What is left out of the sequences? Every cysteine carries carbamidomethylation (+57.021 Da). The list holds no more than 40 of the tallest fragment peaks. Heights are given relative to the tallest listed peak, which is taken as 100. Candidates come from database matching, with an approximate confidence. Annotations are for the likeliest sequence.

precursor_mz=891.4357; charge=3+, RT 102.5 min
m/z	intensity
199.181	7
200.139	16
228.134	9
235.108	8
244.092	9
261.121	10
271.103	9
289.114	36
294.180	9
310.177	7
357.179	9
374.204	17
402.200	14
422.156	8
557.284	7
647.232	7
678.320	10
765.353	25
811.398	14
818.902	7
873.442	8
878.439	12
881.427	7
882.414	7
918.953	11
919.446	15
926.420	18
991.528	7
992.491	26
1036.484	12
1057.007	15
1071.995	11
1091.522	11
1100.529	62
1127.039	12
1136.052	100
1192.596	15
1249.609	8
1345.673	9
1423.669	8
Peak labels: y2 (310.18), y6 (811.40), y7 (926.42), y12 (1423.67), y14(2+) (818.90), y16(2+) (918.95), y17(2+) (992.49), y18(2+) (1057.01), y19(2+) (1100.53), y20(2+) (1136.05), y21(2+) (1192.60), b3 (289.11), b4 (402.20), b10 (1036.48), b12 (1249.61), y19-H2O(2+) (1091.52), y20-H2O(2+) (1127.04), b3-H2O (271.10), a3 (261.12), a4 (374.20), internal-NI-CO (200.14), internal-NI (228.13), internal-FS (235.11)
Peptide matches:
* SSNIASEFSIGRPATIDDRTDEYK - high, 90%
Chemical formula: C113H178N32O43
Calculated mass: 2671.2726 Da
Matched intensity: 73%
Backbone bonds with an ion: 11 of 23
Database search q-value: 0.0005
Protein's organism: Caenorhabditis elegans
Order not fixed by the main ion series: S1-N3, S9-I10, G11-R12, P13-D17, R19-E22, Y23-K24

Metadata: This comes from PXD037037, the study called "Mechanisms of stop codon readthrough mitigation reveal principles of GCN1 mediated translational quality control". Species listed for the study: Caenorhabditis elegans and Homo sapiens. The enzyme used for digestion was trypsin. Instrument: Q Exactive HF, HCD.